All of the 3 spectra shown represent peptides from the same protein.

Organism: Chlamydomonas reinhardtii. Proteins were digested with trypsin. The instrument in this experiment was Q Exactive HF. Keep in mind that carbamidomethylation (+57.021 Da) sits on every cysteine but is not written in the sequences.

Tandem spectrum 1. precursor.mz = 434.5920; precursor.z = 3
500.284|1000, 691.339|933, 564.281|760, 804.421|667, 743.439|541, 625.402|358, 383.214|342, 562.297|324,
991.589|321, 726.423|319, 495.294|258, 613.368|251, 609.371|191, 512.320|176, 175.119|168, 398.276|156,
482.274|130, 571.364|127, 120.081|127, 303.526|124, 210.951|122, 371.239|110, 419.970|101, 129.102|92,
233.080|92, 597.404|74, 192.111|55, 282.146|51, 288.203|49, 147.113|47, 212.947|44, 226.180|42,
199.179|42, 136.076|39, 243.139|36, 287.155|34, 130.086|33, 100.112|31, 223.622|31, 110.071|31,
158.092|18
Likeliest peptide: KAVVNLLEM(+15.99)LR (99%)
Ions assigned: 158.092: y1-NH3; 175.119: y1; 288.203: y2; 371.239: y3-CH4SO; 398.276: b4; 495.294: b5-NH3; 500.284: y4-CH4SO; 512.320: b5; 564.281: y4; 597.404: a6; 613.368: y5-CH4SO; 625.402: b6
Likely also present: YRELELIHAR, charge 3, m/z 433.91; its peaks: 383.214: y3; 562.297: b4; 691.339: b5; 804.421: b6

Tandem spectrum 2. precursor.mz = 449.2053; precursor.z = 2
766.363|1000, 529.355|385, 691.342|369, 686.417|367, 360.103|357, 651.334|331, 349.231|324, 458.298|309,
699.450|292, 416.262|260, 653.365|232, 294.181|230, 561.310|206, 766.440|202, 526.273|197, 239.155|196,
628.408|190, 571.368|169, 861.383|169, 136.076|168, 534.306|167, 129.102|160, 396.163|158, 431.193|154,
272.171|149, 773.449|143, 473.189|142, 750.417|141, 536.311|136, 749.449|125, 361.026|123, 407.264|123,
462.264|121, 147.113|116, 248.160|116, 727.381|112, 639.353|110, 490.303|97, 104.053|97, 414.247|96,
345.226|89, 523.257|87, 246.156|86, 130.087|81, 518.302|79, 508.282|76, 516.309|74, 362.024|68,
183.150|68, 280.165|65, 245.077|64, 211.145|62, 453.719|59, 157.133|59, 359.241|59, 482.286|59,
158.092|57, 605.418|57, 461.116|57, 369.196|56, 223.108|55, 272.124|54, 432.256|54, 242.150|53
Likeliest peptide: MDDELFK (99%)
Ions assigned: 104.053: imm. M; 129.102: y1-H2O; 130.087: y1-NH3; 147.113: y1; 294.181: y2; 360.103: int DDE; 407.264: y3; 473.189: int DDEL; 518.302: y4-H2O; 536.311: y4; 651.334: y5; 766.363: y6

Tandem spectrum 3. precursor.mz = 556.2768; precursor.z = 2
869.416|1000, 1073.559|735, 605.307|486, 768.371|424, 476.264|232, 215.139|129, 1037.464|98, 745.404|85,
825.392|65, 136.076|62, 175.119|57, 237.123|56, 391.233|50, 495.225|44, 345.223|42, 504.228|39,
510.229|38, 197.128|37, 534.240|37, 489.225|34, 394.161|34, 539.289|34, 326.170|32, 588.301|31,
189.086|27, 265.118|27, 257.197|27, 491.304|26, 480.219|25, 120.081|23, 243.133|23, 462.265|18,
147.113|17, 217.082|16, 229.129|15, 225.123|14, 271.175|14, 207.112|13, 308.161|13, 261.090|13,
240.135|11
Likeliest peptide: EITYEMVAR (99%)
Ions assigned: 136.076: imm. Y; 175.119: y1; 215.139: a2; 225.123: b2-H2O; 229.129: y2-NH3; 237.123: int TY-CO; 243.133: b2; 261.090: int EM; 265.118: int TY; 326.170: b3-H2O; 345.223: y3; 394.161: int TYE; 476.264: y4; 605.307: y5; 768.371: y6; 869.416: y7

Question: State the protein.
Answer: Eukaryotic translation initiation factor 3 subunit C (CHLRE_04g217550v5, A0A2K3DTD5).

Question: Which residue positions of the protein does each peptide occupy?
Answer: EITYEMVAR (242-250), KAVVNLLEMLR (315-325), MDDELFK (368-374).

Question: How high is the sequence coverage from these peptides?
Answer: 27 of 1198 residues covered (2%).